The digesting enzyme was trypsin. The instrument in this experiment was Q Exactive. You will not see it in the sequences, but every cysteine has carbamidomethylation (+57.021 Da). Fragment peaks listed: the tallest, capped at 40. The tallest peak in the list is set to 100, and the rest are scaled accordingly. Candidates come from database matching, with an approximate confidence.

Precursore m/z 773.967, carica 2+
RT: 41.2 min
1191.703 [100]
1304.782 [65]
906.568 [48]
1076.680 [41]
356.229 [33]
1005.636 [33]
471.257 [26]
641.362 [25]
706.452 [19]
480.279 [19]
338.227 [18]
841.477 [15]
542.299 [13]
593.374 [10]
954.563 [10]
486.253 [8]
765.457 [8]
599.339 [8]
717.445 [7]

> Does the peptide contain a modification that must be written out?
No modification to report.

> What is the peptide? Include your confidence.
GGKLDAVTVIISFVK
Probability correct: 99%
Alternative assignments: none

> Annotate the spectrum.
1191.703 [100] y(11)
1304.782 [65] y(12)
906.568 [48] y(8)
1076.680 [41] y(10)
356.229 [33] b(4)
1005.636 [33] y(9)
471.257 [26] b(5)
641.362 [25] b(7)
706.452 [19] y(6)
480.279 [19] y(4)
338.227 [18] ?
841.477 [15] b(9)
542.299 [13] b(6)
593.374 [10] y(5)
954.563 [10] b(10)
486.253 [8] ?
765.457 [8] precursor-NH3++
599.339 [8] ?
717.445 [7] ?